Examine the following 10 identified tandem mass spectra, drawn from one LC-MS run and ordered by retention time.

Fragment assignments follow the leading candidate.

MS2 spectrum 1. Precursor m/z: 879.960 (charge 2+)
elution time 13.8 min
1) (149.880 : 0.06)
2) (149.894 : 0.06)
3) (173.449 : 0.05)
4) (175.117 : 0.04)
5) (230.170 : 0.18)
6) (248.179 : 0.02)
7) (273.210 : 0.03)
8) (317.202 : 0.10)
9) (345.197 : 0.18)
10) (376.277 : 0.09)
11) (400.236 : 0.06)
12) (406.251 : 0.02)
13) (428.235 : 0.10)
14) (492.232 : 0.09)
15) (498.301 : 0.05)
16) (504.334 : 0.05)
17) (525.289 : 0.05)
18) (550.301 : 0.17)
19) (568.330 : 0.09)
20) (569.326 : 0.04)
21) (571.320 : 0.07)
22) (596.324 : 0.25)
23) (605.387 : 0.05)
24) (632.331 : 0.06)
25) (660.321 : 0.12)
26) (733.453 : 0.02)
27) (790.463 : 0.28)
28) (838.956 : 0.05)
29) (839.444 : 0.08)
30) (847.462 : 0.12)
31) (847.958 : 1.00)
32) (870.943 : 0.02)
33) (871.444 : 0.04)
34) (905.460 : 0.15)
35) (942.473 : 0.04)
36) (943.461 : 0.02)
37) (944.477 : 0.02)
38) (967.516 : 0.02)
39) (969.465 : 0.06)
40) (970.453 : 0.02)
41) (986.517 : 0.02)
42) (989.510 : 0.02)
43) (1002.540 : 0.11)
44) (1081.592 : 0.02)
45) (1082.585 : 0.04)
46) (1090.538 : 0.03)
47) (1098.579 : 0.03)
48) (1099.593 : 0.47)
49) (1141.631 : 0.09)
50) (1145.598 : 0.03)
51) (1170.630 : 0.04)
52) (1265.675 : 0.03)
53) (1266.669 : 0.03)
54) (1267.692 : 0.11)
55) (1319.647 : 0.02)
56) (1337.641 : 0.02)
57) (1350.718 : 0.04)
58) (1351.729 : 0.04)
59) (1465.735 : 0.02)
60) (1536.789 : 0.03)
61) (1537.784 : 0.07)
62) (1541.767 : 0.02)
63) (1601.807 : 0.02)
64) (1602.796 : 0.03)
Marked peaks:
376.277: y1 +K[TMT6plex]
504.334: y2 +Q
605.387: y3 +T
790.463: y5 +GQ
1002.540: y7 +PD
1099.593: y8 +P
550.301: y8²⁺
1170.630: y9 +A
1267.692: y10 +P
345.197: b1 +[TMT6plex]-D
492.232: b2 +M[Oxidation]
660.321: b4 +PA
969.465: b7 +PPD
1081.592: y8-H2O
1350.718: y11-CH4SO
428.235: b2-CH4SO
525.289: b3-CH4SO
596.324: b4-CH4SO
905.460: b7-CH4SO
1090.538: b9-CH4SO
1319.647: b11-CH4SO
317.202: a1
632.331: a4
847.958: precursor-CH4SO²⁺
871.444: precursor-NH3²⁺
230.170: intact tag
1351.729: y11-CH4SO iso1
Peptide candidates:
1. [TMT6plex]-DM[Oxidation]PAPPDGQTQK[TMT6plex]: 0.99
Bonds covered: 9 of 11; Order taken from the database: P6-D7, G8-Q9

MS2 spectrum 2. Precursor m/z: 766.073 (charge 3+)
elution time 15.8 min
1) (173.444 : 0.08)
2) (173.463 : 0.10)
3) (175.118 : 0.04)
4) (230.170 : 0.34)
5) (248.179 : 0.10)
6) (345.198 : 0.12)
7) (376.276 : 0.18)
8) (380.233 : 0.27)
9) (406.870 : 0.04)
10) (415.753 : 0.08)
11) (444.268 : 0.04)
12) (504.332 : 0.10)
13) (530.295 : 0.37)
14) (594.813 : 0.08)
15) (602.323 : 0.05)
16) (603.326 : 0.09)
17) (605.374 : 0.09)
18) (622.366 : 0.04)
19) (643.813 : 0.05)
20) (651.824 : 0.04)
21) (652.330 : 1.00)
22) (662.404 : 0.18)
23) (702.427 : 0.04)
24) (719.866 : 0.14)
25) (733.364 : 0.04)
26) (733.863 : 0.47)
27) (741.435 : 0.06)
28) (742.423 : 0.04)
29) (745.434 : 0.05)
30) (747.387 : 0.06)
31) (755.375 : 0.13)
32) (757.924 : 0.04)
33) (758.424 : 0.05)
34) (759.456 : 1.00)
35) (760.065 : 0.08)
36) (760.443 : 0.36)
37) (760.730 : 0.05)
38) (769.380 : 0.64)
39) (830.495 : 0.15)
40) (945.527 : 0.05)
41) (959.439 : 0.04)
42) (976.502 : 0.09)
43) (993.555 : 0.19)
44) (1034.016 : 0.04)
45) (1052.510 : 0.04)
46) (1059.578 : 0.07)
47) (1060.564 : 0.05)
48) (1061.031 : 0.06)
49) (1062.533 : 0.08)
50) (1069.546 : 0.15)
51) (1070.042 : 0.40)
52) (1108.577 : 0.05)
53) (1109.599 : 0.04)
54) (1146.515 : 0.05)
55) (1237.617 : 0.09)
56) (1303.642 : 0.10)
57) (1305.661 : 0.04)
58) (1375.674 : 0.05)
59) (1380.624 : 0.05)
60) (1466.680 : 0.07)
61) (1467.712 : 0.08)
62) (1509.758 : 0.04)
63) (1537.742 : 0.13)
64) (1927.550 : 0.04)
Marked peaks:
376.276: y1 +K[TMT6plex]
504.332: y2 +Q
605.374: y3 +T
662.404: y4 +G
759.456: y5 +P
380.233: y5²⁺
830.495: y6 +A
993.555: y7 +Y
1108.577: y8 +D
1237.617: y9 +E
1466.680: y12 +GGD
976.502: y14²⁺ +QK[TMT6plex]
345.198: b1 +[TMT6plex]-D
415.753: b3²⁺ +QK[TMT6plex]
444.268: b4²⁺ +G
1059.578: b6 +GD
530.295: b6²⁺
594.813: b7²⁺ +E
1303.642: b8 +D
652.330: b8²⁺
733.863: b9²⁺ +Y
1537.742: b10 +A
769.380: b10²⁺
741.435: y5-H2O
742.423: y5-NH3
643.813: b8-NH3²⁺
1509.758: a10
760.065: precursor-H2O³⁺
230.170: intact tag
Peptide candidates:
1. [TMT6plex]-DQK[TMT6plex]GGDEDYAPGTQK[TMT6plex]: 0.99
Bonds covered: 12 of 14; Order taken from the database: Q2-K3, G5-D6

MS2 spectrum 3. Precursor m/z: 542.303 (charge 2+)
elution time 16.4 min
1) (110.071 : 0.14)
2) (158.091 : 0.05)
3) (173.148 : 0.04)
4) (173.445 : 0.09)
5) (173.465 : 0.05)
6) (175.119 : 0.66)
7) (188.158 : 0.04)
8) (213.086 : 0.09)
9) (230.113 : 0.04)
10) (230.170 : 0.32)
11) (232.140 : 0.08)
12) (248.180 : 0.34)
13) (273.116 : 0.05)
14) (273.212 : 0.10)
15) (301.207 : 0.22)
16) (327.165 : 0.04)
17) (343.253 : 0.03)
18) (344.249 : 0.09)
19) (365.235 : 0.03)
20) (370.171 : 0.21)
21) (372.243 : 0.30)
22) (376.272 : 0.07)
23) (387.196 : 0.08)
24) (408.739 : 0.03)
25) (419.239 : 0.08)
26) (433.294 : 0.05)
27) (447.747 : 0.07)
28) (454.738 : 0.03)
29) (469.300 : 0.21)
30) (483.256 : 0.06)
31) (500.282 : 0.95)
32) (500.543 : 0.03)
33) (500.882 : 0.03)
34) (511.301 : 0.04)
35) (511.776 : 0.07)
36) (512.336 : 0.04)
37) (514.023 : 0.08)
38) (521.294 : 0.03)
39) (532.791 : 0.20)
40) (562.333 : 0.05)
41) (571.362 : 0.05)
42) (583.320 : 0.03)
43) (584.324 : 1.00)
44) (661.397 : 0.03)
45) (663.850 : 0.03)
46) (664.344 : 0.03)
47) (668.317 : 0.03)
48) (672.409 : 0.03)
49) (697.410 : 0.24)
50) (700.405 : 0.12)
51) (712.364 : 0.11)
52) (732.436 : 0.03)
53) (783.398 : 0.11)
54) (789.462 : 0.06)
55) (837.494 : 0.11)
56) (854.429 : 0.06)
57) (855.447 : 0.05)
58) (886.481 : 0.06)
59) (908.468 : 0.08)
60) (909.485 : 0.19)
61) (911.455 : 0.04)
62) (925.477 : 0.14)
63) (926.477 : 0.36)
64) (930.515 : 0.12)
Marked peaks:
175.119: y1 +R
387.196: y3 +PD
500.282: y4 +L
712.364: y6 +PD
783.398: y7 +A
301.207: b1 +[TMT6plex]-A
372.243: b2 +A
469.300: b3 +P
584.324: b4 +D
697.410: b5 +L
909.485: b7 +PD
158.091: y1-NH3
273.116: y2-NH3
370.171: y3-NH3
483.256: y4-NH3
273.212: a1
344.249: a2
213.086: int. PD
230.170: intact tag
Peptide candidates:
1. [TMT6plex]-AAPDLPDR: 0.99
Bonds covered: 6 of 7; Order taken from the database: P6-D7

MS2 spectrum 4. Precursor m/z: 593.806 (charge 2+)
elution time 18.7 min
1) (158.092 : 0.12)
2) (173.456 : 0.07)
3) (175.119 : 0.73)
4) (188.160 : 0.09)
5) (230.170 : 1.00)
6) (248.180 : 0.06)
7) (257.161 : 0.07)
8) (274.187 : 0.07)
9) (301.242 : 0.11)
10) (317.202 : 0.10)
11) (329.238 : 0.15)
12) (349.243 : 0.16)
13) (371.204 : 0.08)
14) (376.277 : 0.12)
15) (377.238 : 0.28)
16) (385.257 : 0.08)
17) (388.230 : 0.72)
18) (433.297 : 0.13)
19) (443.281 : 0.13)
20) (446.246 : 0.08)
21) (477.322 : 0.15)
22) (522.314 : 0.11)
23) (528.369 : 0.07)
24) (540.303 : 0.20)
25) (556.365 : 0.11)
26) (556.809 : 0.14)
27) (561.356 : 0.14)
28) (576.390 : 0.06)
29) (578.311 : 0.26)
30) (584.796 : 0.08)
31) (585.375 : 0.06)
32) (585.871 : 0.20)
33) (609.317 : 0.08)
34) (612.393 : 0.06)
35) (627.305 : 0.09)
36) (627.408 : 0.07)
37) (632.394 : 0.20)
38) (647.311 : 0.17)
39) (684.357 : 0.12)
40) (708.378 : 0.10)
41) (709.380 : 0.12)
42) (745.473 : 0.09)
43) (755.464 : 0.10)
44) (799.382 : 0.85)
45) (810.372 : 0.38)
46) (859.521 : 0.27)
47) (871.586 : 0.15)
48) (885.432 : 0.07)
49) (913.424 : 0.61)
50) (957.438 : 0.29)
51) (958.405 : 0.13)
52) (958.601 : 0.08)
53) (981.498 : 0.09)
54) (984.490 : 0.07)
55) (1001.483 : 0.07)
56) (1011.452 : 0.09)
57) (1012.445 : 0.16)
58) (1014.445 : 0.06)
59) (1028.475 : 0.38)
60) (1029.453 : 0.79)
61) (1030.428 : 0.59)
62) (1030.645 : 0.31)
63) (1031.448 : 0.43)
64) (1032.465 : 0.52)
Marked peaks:
175.119: y1 +R
274.187: y2 +V
388.230: y3 +N
647.311: y6 +SGD
810.372: y7 +Y
377.238: b1 +[TMT6plex]-F
540.303: b2 +Y
684.357: b4 +SG
799.382: b5 +D
913.424: b6 +N
158.092: y1-NH3
257.161: y2-NH3
371.204: y3-NH3
609.317: b3-H2O
349.243: a1
885.432: a6
584.796: precursor-H2O²⁺
230.170: intact tag
Peptide candidates:
1. [TMT6plex]-FYSGDNVR: 0.99
Bonds covered: 6 of 7; From protein: Outer envelope pore protein 24B, chloroplastic (OEP24B, Q8H0Y1); Order taken from the database: S3-G4
Further peaks fit a co-eluting peptide: [TMT6plex]-VNLAQGK[TMT6plex] (2+), giving y1 376.277, y2 433.297, b2 443.281, b3 556.365, y3 561.356, y4 632.394, y5 745.473, b5 755.464, y6 859.521

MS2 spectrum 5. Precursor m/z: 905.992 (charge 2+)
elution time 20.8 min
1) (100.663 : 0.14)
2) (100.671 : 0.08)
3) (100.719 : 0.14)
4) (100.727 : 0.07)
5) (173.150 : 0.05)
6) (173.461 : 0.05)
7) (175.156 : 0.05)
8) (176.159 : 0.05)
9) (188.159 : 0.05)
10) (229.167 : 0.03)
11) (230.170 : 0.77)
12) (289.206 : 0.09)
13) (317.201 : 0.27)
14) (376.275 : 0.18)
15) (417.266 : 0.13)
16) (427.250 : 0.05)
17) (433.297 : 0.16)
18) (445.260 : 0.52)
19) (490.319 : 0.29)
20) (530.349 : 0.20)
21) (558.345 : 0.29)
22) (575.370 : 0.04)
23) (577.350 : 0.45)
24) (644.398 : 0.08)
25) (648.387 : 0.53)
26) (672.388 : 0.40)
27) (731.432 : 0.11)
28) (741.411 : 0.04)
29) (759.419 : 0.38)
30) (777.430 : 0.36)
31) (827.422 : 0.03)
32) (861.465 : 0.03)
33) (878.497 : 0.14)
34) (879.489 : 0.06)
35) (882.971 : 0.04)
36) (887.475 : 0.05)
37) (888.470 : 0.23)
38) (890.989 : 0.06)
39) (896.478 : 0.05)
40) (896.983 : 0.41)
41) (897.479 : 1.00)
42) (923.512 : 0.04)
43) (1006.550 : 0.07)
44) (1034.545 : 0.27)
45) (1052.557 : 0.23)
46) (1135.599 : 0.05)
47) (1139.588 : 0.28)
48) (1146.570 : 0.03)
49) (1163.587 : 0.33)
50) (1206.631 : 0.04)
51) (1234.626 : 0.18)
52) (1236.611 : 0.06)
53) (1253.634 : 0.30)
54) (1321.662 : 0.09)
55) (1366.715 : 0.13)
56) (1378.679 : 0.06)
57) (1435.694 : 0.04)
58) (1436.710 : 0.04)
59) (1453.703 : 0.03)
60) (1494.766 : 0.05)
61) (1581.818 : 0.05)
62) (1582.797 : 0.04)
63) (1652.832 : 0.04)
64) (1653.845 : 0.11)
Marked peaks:
376.275: y1 +K[TMT6plex]
433.297: y2 +G
490.319: y3 +G
577.350: y4 +S
648.387: y5 +A
777.430: y6 +E
1052.557: y8 +FQ
1139.588: y9 +S
1253.634: y10 +N
1366.715: y11 +L
1494.766: y12 +Q
317.201: b1 +[TMT6plex]-S
445.260: b2 +Q
558.345: b3 +L
672.388: b4 +N
759.419: b5 +S
1034.545: b7 +FQ
1163.587: b8 +E
1234.626: b9 +A
1321.662: b10 +S
1378.679: b11 +G
1435.694: b12 +G
887.475: y7-H2O
1236.611: y10-NH3
427.250: b2-H2O
741.411: b5-H2O
888.470: b6-H2O
1146.570: b8-NH3
289.206: a1
417.266: a2
530.349: a3
1006.550: a7
1135.599: a8
1206.631: a9
896.983: precursor-H2O²⁺
897.479: precursor-NH3²⁺
230.170: intact tag
1436.710: b12 iso1
Peptide candidates:
1. [TMT6plex]-SQLNSFQEASGGK[TMT6plex]: 0.99
Bonds covered: 11 of 12; Order taken from the database: F6-Q7

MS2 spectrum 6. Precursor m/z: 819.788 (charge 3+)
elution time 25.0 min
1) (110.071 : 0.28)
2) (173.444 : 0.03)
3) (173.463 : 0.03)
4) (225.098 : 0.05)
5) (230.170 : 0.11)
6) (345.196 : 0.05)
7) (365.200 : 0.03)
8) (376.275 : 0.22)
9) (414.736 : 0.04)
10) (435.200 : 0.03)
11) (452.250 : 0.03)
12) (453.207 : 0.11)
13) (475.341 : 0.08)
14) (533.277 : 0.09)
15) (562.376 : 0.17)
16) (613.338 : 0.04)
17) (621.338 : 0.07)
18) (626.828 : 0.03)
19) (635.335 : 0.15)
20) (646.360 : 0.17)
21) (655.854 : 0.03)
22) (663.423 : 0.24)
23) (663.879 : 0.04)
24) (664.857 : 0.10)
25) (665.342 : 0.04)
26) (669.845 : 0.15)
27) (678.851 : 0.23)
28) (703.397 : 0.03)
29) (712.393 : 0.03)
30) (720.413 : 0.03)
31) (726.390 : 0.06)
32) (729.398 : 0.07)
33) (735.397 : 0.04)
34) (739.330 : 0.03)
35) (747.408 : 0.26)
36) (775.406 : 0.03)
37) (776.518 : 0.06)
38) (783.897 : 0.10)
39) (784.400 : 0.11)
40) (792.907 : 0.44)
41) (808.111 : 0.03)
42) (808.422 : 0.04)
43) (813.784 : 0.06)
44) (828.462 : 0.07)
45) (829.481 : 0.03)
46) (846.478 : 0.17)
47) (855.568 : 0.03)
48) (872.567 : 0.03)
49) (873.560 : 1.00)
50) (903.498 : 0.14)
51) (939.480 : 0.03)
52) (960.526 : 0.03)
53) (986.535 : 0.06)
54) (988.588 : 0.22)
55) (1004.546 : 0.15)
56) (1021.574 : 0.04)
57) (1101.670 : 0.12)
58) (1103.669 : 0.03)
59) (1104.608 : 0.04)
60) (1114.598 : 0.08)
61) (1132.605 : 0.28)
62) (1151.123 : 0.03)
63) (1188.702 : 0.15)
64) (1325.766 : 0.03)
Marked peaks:
376.275: y1 +K[TMT6plex]
475.341: y2 +V
562.376: y3 +S
663.423: y4 +T
873.560: y6 +PL
988.588: y7 +D
1101.670: y8 +L
1188.702: y9 +S
1325.766: y10 +H
345.196: b1 +[TMT6plex]-D
533.277: b3 +ST
646.360: b4 +I
747.408: b5 +T
846.478: b6 +V
903.498: b7 +G
1004.546: b8 +T
1132.605: b9 +Q
635.335: b10²⁺ +H
678.851: b11²⁺ +S
735.397: b12²⁺ +L
792.907: b13²⁺ +D
729.398: b5-H2O
828.462: b6-H2O
986.535: b8-H2O
1114.598: b9-H2O
669.845: b11-H2O²⁺
726.390: b12-H2O²⁺
783.897: b13-H2O²⁺
784.400: b13-NH3²⁺
1104.608: a9
813.784: precursor-H2O³⁺
225.098: int. HS
453.207: int. HSLD
110.071: immonium H
230.170: intact tag
Peptide candidates:
1. [TMT6plex]-DSTITVGTQHSLDPLTSVK[TMT6plex]: 0.99
Bonds covered: 16 of 18; Order taken from the database: S2-T3, P14-L15

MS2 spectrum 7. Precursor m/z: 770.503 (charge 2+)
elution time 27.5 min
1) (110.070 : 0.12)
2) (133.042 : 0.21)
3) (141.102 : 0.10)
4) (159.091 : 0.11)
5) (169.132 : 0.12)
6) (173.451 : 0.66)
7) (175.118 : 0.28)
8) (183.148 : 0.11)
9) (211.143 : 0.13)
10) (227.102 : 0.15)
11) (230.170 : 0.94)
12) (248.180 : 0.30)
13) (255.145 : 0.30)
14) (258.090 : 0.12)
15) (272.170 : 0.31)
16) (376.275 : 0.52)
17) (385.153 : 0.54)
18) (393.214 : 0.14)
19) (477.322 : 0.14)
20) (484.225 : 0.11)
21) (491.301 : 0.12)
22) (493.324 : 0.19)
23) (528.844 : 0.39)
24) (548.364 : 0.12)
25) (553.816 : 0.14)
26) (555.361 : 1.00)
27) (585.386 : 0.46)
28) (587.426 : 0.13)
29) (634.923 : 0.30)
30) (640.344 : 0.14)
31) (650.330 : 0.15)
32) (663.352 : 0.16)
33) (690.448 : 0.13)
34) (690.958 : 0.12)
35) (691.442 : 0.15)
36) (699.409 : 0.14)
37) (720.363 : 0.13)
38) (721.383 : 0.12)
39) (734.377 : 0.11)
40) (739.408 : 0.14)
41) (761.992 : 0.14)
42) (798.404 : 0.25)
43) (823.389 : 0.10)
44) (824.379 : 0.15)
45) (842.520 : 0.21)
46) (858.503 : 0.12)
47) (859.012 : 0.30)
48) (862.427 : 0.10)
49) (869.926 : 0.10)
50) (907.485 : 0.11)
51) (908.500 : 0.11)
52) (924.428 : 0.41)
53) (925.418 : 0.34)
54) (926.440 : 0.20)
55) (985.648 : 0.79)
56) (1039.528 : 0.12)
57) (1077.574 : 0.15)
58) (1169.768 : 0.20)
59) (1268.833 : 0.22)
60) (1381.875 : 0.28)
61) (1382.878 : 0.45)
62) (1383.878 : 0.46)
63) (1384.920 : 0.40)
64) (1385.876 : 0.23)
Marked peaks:
175.118: y1 +R
272.170: y2 +P
555.361: y5 +AIV
587.426: b1 +[TMT6plex]-K[TMT6plex]
985.648: b5
493.324: b5²⁺
528.844: b6²⁺ +A
1169.768: b7 +I
585.386: b7²⁺
1268.833: b8 +V
634.923: b8²⁺
255.145: y2-NH3
761.992: precursor-NH3²⁺
230.170: intact tag
Peptide candidates:
1. [TMT6plex]-K[TMT6plex]GLLDAIVPR: 0.98
Bonds covered: 6 of 9; From protein: Acetyl-coenzyme A carboxylase carboxyl transferase subunit beta, chloroplastic (accD, P56765); Order taken from the database: G2-D5

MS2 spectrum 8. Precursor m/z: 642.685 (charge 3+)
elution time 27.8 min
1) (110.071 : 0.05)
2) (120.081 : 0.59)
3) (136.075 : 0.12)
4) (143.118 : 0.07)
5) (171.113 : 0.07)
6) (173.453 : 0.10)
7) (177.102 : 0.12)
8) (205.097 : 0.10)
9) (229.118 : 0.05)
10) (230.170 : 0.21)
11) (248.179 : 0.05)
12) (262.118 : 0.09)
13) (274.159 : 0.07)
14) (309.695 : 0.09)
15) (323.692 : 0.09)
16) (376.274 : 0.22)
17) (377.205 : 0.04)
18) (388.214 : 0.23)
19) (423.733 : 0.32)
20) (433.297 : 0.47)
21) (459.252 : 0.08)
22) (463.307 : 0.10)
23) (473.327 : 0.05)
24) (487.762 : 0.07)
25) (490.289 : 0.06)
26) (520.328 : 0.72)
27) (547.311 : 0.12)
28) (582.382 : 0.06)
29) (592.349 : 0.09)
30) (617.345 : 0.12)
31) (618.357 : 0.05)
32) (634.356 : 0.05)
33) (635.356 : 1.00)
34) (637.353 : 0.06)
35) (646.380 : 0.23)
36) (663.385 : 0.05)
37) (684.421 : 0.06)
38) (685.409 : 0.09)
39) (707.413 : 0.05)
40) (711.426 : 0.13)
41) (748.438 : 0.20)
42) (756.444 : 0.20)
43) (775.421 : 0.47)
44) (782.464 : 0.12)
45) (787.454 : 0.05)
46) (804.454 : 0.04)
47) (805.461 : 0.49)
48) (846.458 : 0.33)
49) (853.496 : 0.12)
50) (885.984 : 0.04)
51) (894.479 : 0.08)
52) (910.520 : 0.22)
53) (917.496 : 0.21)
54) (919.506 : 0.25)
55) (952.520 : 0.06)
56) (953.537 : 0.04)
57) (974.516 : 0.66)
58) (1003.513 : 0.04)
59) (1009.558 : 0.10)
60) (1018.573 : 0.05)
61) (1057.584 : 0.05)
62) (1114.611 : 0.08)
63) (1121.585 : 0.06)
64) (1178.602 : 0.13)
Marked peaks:
376.274: y1 +K[TMT6plex]
433.297: y2 +G
520.328: y3 +S
635.356: y4 +D
748.438: y5 +L
805.461: y6 +G
1009.558: y8 +GF
377.205: b1 +[TMT6plex]-M[Oxidation]
490.289: b2 +I
547.311: b3 +G
646.380: b4 +V
775.421: b5 +E
846.458: b6 +A
917.496: b7 +A
974.516: b8 +G
1121.585: b9 +F
1178.602: b10 +G
617.345: y4-H2O
787.454: y6-H2O
582.382: b4-CH4SO
711.426: b5-CH4SO
782.464: b6-CH4SO
853.496: b7-CH4SO
910.520: b8-CH4SO
1057.584: b9-CH4SO
1114.611: b10-CH4SO
143.118: int. IG-CO
171.113: int. IG
177.102: int. GF-CO
205.097: int. GF
229.118: int. VE
262.118: int. GFG
120.081: immonium F
230.170: intact tag
Peptide candidates:
1. [TMT6plex]-M[Oxidation]IGVEAAGFGLDSGK[TMT6plex]: 0.99
Bonds covered: 14 of 14; Order taken from the database: none

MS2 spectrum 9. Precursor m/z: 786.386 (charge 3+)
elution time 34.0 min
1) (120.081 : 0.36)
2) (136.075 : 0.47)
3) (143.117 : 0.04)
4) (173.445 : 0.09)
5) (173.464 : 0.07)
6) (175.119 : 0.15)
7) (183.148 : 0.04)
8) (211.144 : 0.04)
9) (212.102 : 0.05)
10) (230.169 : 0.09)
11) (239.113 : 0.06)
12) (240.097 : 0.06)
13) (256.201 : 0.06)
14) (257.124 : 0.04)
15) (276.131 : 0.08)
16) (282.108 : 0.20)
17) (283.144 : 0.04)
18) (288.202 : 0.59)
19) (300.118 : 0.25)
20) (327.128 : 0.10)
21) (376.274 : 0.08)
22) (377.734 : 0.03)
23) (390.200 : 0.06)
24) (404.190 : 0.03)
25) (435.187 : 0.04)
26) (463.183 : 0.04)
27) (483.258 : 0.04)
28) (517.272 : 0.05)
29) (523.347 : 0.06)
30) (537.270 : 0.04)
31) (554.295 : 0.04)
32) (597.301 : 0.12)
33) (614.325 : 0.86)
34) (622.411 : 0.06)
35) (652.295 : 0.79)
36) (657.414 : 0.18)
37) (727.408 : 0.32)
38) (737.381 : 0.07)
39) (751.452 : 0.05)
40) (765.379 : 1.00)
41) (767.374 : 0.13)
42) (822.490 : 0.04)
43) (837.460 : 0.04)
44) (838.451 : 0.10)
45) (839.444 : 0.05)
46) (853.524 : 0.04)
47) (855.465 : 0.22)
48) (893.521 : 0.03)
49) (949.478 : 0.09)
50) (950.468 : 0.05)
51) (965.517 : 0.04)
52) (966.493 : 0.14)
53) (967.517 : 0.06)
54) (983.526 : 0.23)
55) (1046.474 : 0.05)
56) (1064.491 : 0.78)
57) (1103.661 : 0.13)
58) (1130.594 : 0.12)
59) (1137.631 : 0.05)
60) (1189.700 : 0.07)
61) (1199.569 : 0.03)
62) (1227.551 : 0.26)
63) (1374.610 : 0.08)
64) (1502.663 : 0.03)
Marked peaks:
175.119: y1 +R
288.202: y2 +L
517.272: y4 +ND
614.325: y5 +P
727.408: y6 +L
855.465: y7 +Q
983.526: y8 +Q
1130.594: y9 +F
390.200: b1 +[TMT6plex]-C[Carbamidomethyl]
537.270: b2 +F
652.295: b3 +D
765.379: b4 +L
1064.491: b7 +PSD
1227.551: b8 +Y
1374.610: b9 +F
597.301: y5-NH3
837.460: y7-H2O
965.517: y8-H2O
966.493: y8-NH3
483.258: y8-H2O²⁺
1046.474: b7-H2O
737.381: a4
183.148: int. LP-CO
211.144: int. LP
212.102: int. PN
257.124: int. QQ
276.131: int. FQ
282.108: int. PSD-H2O
300.118: int. PSD
327.128: int. PND
404.190: int. FQQ
463.183: int. PSDY
120.081: immonium F
136.075: immonium Y
230.169: intact tag
Peptide candidates:
1. [TMT6plex]-C[Carbamidomethyl]FDLPSDYFQQLPNDLR: 0.99
Bonds covered: 13 of 16; Order taken from the database: P5-D7, N14-D15

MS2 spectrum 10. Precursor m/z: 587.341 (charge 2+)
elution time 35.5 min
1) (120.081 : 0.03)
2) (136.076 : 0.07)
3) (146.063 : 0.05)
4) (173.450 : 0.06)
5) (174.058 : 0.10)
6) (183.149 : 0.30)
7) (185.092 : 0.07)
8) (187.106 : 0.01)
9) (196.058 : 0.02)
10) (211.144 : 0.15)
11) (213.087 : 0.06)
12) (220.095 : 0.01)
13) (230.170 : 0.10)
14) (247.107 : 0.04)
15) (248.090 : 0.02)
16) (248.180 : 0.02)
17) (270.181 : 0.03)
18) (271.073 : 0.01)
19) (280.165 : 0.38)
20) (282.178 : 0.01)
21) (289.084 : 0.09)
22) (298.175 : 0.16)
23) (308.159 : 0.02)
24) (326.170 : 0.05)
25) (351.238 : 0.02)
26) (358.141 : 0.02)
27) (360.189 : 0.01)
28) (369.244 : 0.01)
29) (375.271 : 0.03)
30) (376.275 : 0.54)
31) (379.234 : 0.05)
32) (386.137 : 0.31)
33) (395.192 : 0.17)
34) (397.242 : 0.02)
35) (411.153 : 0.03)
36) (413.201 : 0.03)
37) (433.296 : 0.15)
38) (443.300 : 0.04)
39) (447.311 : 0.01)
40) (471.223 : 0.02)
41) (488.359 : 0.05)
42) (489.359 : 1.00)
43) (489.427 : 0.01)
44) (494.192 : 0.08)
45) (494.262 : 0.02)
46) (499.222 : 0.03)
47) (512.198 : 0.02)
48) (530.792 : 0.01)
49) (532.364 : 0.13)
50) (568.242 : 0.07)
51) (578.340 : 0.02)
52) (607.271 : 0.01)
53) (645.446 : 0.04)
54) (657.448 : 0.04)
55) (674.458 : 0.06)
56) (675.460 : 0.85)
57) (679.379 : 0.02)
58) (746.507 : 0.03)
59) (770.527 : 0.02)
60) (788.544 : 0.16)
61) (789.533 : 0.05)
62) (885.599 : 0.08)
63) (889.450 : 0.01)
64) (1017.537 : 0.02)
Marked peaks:
376.275: y1 +K[TMT6plex]
489.359: y2 +L
675.460: y4 +SV
788.544: y5 +L
885.599: y6 +P
443.300: y6²⁺
174.058: b1 +[Acetyl]-M
289.084: b2 +D
386.137: b3 +P
499.222: b4 +L
657.448: y4-H2O
770.527: y5-H2O
271.073: b2-H2O
568.242: b5-H2O
146.063: a1
358.141: a3
471.223: a4
578.340: precursor-H2O²⁺
183.149: int. PL-CO
185.092: int. DP-CO
187.106: int. SV
211.144: int. PL
213.087: int. DP
280.165: int. PLS-H2O
298.175: int. PLS
326.170: int. DPL
397.242: int. PLSV
413.201: int. DPLS
230.170: intact tag
Peptide candidates:
1. [Acetyl]-MDPLSVLK[TMT6plex]: 0.99
Bonds covered: 6 of 7; Order taken from the database: S5-V6

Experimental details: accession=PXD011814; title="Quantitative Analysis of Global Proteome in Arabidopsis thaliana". The sample was taken from Arabidopsis thaliana. Cleavage enzyme: trypsin. Instrument: Q Exactive, HCD.